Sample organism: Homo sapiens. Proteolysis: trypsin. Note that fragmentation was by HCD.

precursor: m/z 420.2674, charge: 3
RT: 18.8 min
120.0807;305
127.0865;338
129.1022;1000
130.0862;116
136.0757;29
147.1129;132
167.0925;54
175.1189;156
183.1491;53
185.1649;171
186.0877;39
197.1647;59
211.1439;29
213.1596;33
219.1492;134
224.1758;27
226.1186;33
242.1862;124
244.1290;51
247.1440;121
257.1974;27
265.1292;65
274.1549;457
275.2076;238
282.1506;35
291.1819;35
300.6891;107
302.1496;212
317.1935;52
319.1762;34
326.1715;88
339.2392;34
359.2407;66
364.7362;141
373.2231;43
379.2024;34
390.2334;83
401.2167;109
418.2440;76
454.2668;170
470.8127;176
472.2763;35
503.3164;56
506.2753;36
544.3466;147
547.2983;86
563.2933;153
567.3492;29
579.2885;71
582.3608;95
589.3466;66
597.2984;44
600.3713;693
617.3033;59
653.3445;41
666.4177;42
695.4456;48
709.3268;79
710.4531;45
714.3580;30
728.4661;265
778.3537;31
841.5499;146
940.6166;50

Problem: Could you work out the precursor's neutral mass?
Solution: Evaluating 3 × (m/z − 1.00728) gives 1257.780 Da.

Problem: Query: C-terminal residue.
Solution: K = lysine.

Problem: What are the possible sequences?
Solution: [+43.0058]-KFVIKPIDKK
P(correct): 99%

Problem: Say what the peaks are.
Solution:
mz,ion
120.0807,imm(F)
129.1022,y(1)-H2O+
130.0862,y(1)-NH3+
147.1129,y(1)+
183.1491,internal PI-CO
185.1649,internal VI-CO
211.1439,internal PI
213.1596,internal VI
219.1492,internal FV-CO
242.1862,internal IK
244.1290,internal DK
247.1440,internal FV
257.1974,y(2)-H2O+
275.2076,y(2)+
291.1819,a(2)+
300.6891,y(5)++
302.1496,b(2)-NH3+
319.1762,b(2)+
326.1715,internal PID
339.2392,internal IKP
364.7362,y(6)++
390.2334,y(3)+
401.2167,b(3)-NH3+
418.2440,b(3)+
454.2668,internal KPID
470.8127,y(8)++
503.3164,y(4)+
544.3466,y(9)++
582.3608,y(5)-H2O+
600.3713,y(5)+
710.4531,y(6)-H2O+
728.4661,y(6)+
841.5499,y(7)+
940.6166,y(8)+

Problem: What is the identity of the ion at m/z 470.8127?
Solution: The peak at m/z 470.8127 is assigned to y(8)++, which represents the last 8 residues (VIKPIDKK), charge 2+.